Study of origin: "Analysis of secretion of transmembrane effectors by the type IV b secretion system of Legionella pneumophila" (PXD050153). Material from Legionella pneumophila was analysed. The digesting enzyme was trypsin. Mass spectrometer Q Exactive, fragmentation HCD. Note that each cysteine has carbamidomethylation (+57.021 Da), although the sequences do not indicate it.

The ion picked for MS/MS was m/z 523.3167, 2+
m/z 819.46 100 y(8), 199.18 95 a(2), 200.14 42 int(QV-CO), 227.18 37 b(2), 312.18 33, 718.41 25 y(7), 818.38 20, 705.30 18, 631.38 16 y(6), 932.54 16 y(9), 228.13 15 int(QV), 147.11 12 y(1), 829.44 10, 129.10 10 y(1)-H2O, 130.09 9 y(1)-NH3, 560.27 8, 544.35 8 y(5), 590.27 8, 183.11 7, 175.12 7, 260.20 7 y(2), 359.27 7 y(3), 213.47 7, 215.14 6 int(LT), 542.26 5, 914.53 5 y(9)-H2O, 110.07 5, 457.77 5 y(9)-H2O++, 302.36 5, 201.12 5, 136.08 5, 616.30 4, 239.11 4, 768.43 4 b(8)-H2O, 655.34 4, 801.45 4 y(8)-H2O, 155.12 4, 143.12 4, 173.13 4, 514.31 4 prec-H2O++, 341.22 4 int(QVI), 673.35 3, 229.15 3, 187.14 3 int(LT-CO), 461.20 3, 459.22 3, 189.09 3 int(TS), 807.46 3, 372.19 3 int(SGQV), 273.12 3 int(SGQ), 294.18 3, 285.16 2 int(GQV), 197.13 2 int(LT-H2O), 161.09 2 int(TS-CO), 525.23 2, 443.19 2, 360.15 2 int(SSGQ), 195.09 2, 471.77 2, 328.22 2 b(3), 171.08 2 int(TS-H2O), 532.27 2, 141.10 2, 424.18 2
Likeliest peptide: ILTSSGQVIK [99%]
Modifications: none | Calculated mass: 1044.6179 Da | Mass error: +0.9 ppm | Bond coverage: 8 of 9 | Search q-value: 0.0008